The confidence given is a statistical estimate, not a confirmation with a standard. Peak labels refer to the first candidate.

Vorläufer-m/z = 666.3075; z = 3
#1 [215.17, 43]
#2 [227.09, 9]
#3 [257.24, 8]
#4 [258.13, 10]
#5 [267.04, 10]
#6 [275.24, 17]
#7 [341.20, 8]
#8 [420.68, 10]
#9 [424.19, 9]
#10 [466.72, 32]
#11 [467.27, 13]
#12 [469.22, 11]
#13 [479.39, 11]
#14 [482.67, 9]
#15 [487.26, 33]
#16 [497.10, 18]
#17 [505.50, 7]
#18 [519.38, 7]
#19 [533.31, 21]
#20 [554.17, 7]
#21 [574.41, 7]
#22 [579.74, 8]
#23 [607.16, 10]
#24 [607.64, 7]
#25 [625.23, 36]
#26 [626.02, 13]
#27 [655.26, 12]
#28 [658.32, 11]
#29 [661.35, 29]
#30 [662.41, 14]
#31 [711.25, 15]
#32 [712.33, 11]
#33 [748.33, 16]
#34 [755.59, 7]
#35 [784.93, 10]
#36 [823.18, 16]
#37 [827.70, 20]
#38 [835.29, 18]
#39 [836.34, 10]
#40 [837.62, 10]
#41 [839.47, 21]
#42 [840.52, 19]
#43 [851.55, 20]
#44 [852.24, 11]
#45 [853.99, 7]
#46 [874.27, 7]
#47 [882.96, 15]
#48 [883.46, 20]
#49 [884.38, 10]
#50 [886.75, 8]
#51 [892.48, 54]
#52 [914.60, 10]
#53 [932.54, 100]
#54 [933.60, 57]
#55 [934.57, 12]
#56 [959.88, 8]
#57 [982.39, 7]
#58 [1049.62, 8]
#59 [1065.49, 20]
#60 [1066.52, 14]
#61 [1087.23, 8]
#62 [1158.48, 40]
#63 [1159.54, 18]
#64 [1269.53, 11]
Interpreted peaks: 275.24 is y2; 487.26 is y4; 661.35 is y6; 748.33 is y7; 835.29 is y8; 932.54 is y9; 466.72 is y9(2+); 1158.48 is y11; 579.74 is y11(2+); 827.70 is y15(2+); 215.17 is b2; 711.25 is b6; 839.47 is b7; 1065.49 is b9; 533.31 is b9(2+); 625.23 is b11(2+); 257.24 is y2-H2O; 258.13 is y2-NH3; 469.22 is y4-H2O or b8(2+); 662.41 is y6 13C; 836.34 is y8 13C; 933.60 is y9 13C; 1066.52 is b9 13C; 1159.54 is y11 13C
Matches:
1. TLETEHQPEPSSSSPDQK (0.99)
Precursor error: -0.7 ppm
Explained intensity: 57%
Cleavages seen: 10 of 17

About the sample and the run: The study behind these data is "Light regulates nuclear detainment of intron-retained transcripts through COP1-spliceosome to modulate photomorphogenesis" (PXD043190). In terms of species, the sample is from Arabidopsis thaliana. Recorded for this sample: genotype: DCS6 overexpression (YFP tag); treatment: immunoprecipitation bait DCS6 (YFP tag). The protease used was trypsin. Measured on Orbitrap Fusion (HCD). Low-resolution MS/MS; allow 0.5 m/z on fragment masses.